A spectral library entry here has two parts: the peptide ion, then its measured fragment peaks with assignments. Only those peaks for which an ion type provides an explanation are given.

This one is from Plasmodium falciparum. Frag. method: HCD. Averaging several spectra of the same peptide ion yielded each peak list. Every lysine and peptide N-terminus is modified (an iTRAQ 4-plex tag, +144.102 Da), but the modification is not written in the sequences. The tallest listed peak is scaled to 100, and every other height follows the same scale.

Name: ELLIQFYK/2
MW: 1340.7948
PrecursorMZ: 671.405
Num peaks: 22
136.076 9 imm(Y)
145.108 24 cleaved tag
246.156 13 a1
274.151 24 b1
291.215 78 y1
387.236 73 b2
454.278 87 y2
472.325 36 a3
500.320 100 b3
585.409 9 a4
601.346 85 y3
613.404 40 b4
662.400 8 prec-H2O++
662.896 11 prec-NH3++
711.393 20 y4-H2O
712.379 47 y4-NH3
729.405 39 y4
741.462 18 b5
842.489 43 y5
888.532 6 b6
955.575 16 y6
1068.659 10 y7
Reliability: 0.99